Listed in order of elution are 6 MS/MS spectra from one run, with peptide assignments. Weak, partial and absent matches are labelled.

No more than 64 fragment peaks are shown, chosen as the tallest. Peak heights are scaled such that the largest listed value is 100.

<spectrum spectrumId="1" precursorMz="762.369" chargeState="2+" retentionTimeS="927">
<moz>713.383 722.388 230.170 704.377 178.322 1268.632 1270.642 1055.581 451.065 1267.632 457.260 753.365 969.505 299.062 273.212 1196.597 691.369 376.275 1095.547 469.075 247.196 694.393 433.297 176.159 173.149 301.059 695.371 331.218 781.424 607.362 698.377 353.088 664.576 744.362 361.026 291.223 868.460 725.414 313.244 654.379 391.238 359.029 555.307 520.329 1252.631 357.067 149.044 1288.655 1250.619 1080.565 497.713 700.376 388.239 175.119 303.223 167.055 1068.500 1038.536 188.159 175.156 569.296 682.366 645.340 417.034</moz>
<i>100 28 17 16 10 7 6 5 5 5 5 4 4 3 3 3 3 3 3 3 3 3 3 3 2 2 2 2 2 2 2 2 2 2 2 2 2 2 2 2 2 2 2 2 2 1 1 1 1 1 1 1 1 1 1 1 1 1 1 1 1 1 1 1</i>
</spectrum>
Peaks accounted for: 376.275 -> y1 +K(+229.16); 433.297 -> y2 +G; 520.329 -> y3 +S; 607.362 -> y4 +S; 694.393 -> y5 +S; 781.424 -> y6 +S; 868.460 -> y7 +S; 969.505 -> y8 +T; 331.218 -> b1 +(+229.16)-T; 388.239 -> b2 +G; 1038.536 -> y9-H3PO4; 1095.547 -> y10-H3PO4; 457.260 -> b3-H3PO4; 645.340 -> b5-H3PO4; 303.223 -> a1; 713.383 -> prec-H3PO4²⁺; 753.365 -> prec-H2O²⁺; 230.170 -> cleaved tag
Top candidate: (+229.16)-TGS(+79.97)TSSSSSGK(+229.16) (almost certain, 98%)
Theoretical neutral mass: 1522.7282 Da
Bonds covered: 10 of 10
Observed mass: 1522.723 Da

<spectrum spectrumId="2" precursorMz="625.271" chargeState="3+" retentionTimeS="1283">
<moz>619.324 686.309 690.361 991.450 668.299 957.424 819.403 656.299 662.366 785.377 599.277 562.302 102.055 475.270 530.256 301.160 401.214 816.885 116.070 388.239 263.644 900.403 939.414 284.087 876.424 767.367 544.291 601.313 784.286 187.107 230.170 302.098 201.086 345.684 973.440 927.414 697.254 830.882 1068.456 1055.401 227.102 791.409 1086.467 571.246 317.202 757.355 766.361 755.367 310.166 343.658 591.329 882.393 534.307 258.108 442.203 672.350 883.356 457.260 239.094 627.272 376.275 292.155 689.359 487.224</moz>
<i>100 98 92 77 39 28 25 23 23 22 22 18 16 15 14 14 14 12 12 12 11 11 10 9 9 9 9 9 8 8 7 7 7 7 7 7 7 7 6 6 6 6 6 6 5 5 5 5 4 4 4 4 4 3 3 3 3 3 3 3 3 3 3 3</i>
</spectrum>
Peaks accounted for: 116.070 -> y1 +P; 401.214 -> y3 +RE; 530.256 -> y4 +E; 697.254 -> y5 +S(+79.97); 784.286 -> y6 +S; 883.356 -> y7 +V; 1055.401 -> y9 +GD; 317.202 -> b1 +(+229.16)-S; 388.239 -> b2 +A; 475.270 -> b3 +S; 562.302 -> b4 +S; 619.324 -> b5 +G; 690.361 -> b6 +A; 819.403 -> b7 +E; 876.424 -> b8 +G; 991.450 -> b9 +D; 227.102 -> y2-H2O; 599.277 -> y5-H3PO4; 686.309 -> y6-H3PO4; 343.658 -> y6-H3PO4²⁺; 785.377 -> y7-H3PO4; 900.403 -> y8-H3PO4; 957.424 -> y9-H3PO4; 1086.467 -> y10-H3PO4; 457.260 -> b3-H2O; 544.291 -> b4-H2O; 601.313 -> b5-H2O; 672.350 -> b6-H2O; 973.440 -> b9-H2O; 766.361 -> b14-H3PO4²⁺; 830.882 -> b15-H3PO4²⁺; 534.307 -> a4; 591.329 -> a5; 662.366 -> a6; 791.409 -> a7; 187.107 -> VS internal; 201.086 -> AE internal; 258.108 -> GAE internal; 284.087 -> EGD-H2O internal; 302.098 -> EGD internal; 102.055 -> E immonium; 230.170 -> cleaved tag
Top candidate: (+229.16)-SASSGAEGDVSS(+79.97)EREP (almost certain, 98%)
Theoretical neutral mass: 1872.7941 Da
Bonds covered: 14 of 15
Observed mass: 1872.791 Da

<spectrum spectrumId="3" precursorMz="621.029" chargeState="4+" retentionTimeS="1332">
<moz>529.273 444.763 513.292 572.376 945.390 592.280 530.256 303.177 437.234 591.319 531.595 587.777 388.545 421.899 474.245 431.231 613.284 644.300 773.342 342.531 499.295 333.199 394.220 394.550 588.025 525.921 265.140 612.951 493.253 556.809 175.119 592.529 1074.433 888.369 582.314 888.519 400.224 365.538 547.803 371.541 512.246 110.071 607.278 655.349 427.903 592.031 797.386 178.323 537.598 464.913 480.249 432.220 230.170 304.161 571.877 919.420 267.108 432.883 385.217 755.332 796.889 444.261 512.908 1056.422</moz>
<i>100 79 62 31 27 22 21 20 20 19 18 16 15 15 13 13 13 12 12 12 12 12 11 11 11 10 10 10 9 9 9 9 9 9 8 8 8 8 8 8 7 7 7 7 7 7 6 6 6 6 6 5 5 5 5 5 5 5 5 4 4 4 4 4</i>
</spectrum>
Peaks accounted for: 175.119 -> y1 +R; 303.177 -> y2 +Q; 432.220 -> y3 +E; 529.273 -> y4 +P; 265.140 -> y4²⁺; 644.300 -> y5 +D; 773.342 -> y6 +E; 888.369 -> y7 +D; 945.390 -> y8 +G; 1074.433 -> y9 +E; 888.519 -> b4; 444.763 -> b4²⁺; 513.292 -> b5²⁺ +H; 342.531 -> b5³⁺; 556.809 -> b6²⁺ +S; 371.541 -> b6³⁺; 512.908 -> b9³⁺ +S(+79.97)QE; 512.246 -> y4-NH3; 755.332 -> y6-H2O; 1056.422 -> y9-H2O; 547.803 -> b6-H2O²⁺; 591.319 -> b7-H3PO4²⁺; 655.349 -> b8-H3PO4²⁺; 110.071 -> H immonium; 230.170 -> cleaved tag
Top candidate: (+229.16)-K(+229.16)EGDHSS(+79.97)QEGDEDPEQR (about even, 60%); or (+229.16)-K(+229.16)EGDHS(+79.97)SQEGDEDPEQR (about even, 40%)
Observed mass: 2480.087 Da

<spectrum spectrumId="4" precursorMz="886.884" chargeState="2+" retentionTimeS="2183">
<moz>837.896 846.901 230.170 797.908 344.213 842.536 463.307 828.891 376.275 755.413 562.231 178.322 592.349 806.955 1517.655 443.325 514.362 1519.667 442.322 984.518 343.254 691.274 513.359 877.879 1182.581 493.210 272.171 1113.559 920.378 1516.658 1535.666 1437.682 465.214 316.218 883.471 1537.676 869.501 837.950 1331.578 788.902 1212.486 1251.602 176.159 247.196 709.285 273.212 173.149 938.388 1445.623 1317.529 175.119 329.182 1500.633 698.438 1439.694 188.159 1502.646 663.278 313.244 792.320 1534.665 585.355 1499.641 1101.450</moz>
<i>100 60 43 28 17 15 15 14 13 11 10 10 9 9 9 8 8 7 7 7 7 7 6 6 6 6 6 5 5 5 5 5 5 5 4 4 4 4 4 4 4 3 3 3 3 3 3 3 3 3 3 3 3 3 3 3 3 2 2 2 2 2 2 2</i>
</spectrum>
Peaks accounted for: 376.275 -> y1 +K(+229.16); 463.307 -> y2 +S; 592.349 -> y3 +E; 755.413 -> y4 +Y; 883.471 -> y5 +Q; 984.518 -> y6 +T; 1113.559 -> y7 +E; 344.213 -> b1 +(+229.16)-N; 493.210 -> b2 +C(+45.99); 1182.581 -> y8-H3PO4; 1331.578 -> y9-H3PO4; 562.231 -> b3-H3PO4; 691.274 -> b4-H3PO4; 792.320 -> b5-H3PO4; 920.378 -> b6-H3PO4; 1212.486 -> b8-H3PO4; 316.218 -> a1; 465.214 -> a2; 837.896 -> prec-H3PO4²⁺; 877.879 -> prec-H2O²⁺; 230.170 -> cleaved tag
Top candidate: (+229.16)-NC(+45.99)S(+79.97)ETQYESK(+229.16) (almost certain, 98%)
Theoretical neutral mass: 1771.7564 Da
Bonds covered: 9 of 9
Observed mass: 1771.753 Da

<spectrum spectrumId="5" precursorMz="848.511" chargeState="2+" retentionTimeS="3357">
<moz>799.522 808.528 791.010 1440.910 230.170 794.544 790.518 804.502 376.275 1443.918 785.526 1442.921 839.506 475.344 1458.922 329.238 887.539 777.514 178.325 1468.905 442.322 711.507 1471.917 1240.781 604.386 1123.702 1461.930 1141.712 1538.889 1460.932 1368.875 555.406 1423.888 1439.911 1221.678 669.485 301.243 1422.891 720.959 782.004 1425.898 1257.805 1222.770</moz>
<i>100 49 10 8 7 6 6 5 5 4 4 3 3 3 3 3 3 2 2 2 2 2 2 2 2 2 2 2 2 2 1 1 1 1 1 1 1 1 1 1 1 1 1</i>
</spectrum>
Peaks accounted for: 376.275 -> y1 +K(+229.16); 475.344 -> y2 +V; 604.386 -> y3 +E; 804.502 -> y5 +SL; 329.238 -> b1 +(+229.16)-V; 442.322 -> b2 +I; 555.406 -> b3 +L; 711.507 -> b4 +R; 1221.678 -> b8; 887.539 -> y6-H3PO4; 794.544 -> b5-H3PO4; 1123.702 -> b8-H3PO4; 1222.770 -> b9-H3PO4; 301.243 -> a1; 799.522 -> prec-H3PO4²⁺; 839.506 -> prec-H2O²⁺; 230.170 -> cleaved tag
Top candidate: (+229.16)-VILRT(+79.97)SLEVK(+229.16) (highly likely, 95%)
Theoretical neutral mass: 1695.0102 Da
Bonds covered: 8 of 9
Observed mass: 1695.007 Da

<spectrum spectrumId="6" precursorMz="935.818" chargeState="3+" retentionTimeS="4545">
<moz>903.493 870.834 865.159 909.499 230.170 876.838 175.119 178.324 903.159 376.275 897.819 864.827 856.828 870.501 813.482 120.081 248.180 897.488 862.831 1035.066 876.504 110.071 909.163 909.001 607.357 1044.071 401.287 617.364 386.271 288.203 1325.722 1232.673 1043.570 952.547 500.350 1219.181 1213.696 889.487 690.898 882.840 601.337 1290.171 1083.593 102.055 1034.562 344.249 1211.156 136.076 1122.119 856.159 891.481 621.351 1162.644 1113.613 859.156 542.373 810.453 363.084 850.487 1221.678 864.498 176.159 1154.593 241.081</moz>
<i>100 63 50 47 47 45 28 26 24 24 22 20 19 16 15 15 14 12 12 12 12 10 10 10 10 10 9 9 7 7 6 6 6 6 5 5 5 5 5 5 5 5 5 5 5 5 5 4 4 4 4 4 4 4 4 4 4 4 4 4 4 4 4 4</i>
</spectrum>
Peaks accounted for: 175.119 -> y1 +R; 288.203 -> y2 +I; 401.287 -> y3 +L; 617.364 -> y5 +SE; 813.482 -> y7 +PV; 1213.696 -> y10 +LMR; 607.357 -> y10²⁺; 909.001 -> y15²⁺; 386.271 -> b1 +(+229.16)-R; 542.373 -> b2 +R; 952.547 -> y8-NH3; 1083.593 -> y9-NH3; 1325.722 -> y11-NH3; 891.481 -> b5-H3PO4; 903.159 -> prec-H3PO4³⁺; 102.055 -> E immonium; 136.076 -> Y immonium; 230.170 -> cleaved tag
Top candidate: (+229.16)-RRS(+79.97)LS(+79.97)PTYIELMRPVSELIR (more likely than not, 80%)
Observed mass: 2804.432 Da

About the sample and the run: The sample derives from Mus musculus. Sample details: strain: C57BL/6J; material: quadriceps muscle; extract: TiO2 phosphopeptide enrichment (acetyl-lysine flow-through); sex: female; mixed groups: young, aged, aged + Corylin, pooled reference. Digestion of the proteins employed trypsin. For these measurements the instrument was Orbitrap Fusion Lumos.